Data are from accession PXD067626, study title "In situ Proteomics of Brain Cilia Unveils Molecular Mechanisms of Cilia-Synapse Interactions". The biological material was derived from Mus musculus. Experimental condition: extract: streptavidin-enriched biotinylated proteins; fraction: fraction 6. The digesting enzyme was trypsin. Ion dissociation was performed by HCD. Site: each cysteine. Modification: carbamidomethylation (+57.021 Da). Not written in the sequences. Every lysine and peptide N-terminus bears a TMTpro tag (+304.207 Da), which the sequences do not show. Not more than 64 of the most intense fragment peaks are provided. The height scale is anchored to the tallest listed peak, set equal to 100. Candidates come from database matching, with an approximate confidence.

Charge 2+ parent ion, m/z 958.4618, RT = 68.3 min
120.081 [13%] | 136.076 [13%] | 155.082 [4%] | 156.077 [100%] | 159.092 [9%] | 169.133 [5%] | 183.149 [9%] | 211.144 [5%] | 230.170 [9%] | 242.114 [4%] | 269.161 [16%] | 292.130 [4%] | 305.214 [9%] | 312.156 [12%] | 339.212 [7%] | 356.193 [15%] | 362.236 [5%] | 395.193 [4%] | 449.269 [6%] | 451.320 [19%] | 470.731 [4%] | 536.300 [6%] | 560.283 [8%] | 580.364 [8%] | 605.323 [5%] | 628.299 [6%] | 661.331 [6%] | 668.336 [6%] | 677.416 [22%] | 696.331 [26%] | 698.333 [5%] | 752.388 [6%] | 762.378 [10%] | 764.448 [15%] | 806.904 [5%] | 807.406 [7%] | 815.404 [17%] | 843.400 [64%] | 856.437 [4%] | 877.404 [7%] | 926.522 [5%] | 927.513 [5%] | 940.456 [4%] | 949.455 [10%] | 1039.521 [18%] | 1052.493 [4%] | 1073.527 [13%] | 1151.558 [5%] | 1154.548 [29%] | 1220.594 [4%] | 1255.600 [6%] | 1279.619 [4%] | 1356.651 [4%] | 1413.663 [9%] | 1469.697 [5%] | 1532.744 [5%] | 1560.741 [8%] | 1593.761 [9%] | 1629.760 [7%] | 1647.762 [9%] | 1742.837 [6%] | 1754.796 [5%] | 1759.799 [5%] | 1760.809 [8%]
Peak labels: y1 156.077 | y2 269.161 | y3 356.193 | y5 560.283 | y6 661.331 | y7 762.378 | y8 877.404 | y10 1073.527 | y11 1220.594 | b1 362.236 | b2 449.269 | b3 536.300 | b4 696.331 | b5 843.400 | b6 940.456 | b7 1039.521 | b8 1154.548 | b9 1255.600 | b10 1356.651 | b11 1413.663 | b12 1560.741 | b13 1647.762 | b13-H2O 1629.760 | b14-H2O 1742.837 | a4 668.336 | a5 815.404 | a12 1532.744 | parent-H2O²⁺ 949.455 | internal GFS 292.130 | internal PVD 312.156 | imm(F) 120.081 | cleaved tag 305.214
Peptide candidates:
* GSSCFPVDTTGFSLH: 99%
Chemical formula: C78[13C]7H127N19[15N]2O27S; Calculated monoisotopic mass: 1914.9107 Da; Mass error: -0.8 ppm; Intensity explained: 67%; Bonds covered: 14 of 14; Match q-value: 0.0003; Protein match: Beta-adducin (Add2, Q9QYB8); Location: 198-212; Precursor neutral mass: 1914.909 Da; Stretches of unproven order: none